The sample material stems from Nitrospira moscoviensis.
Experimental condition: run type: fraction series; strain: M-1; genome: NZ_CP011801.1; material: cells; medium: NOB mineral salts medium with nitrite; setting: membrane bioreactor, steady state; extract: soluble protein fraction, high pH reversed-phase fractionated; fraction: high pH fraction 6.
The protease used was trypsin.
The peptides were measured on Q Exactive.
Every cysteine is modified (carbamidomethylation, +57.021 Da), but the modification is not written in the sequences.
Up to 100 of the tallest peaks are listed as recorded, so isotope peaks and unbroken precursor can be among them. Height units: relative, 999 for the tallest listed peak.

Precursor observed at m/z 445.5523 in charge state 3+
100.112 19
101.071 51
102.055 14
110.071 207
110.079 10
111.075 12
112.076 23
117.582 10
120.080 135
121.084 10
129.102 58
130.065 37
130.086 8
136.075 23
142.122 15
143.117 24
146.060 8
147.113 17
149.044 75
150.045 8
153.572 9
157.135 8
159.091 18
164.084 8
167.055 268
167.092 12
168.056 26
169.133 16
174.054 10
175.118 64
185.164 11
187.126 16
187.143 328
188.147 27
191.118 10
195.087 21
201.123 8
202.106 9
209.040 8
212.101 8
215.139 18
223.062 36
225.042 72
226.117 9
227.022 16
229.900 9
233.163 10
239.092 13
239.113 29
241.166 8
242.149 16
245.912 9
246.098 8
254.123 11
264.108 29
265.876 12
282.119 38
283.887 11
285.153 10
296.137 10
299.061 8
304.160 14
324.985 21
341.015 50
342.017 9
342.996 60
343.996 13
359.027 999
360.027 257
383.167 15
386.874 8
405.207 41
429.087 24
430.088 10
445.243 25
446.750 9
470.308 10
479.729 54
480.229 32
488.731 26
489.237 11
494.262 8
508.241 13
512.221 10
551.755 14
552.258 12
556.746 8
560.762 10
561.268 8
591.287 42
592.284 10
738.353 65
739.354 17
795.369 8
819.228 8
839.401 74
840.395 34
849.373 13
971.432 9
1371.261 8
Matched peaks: y1 at 175.118, y2 at 304.160, y3 at 405.207, y4 at 591.287, y5 at 738.353, y6 at 839.401, y7 2+ at 488.731, y9 2+ at 560.762, b2 at 215.139, y7-H2O 2+ at 479.729, y8-H2O 2+ at 508.241, y9-H2O 2+ at 551.755, a2 at 187.143, int SGH-H2O at 264.108, int SGH at 282.119, int SGHT at 383.167, imm. E at 102.055, imm. H at 110.071, imm. F at 120.080, imm. W at 159.091, imm. H isotope at 111.075, imm. F isotope at 121.084, a2 isotope at 188.147, y7-H2O 2+ isotope at 480.229, y7 2+ isotope at 489.237, y9-H2O 2+ isotope at 552.258, y9 2+ isotope at 561.268, y4 isotope at 592.284, y5 isotope at 739.354
Proposed peptide: TLSGHTFWTER - 0.99
Elemental formula: C60H87N17O18
Calculated mass: 1333.6415 Da
Mass error: -4.8 ppm
Share of listed intensity explained: 33%
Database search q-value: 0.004
Source protein: Plastocyanin-like domain-containing protein (NITMOv2_3660, A0A0K2GHG0)
Residues: 1127-1137
Species: Nitrospira moscoviensis
Precursor neutral mass: 1333.635 Da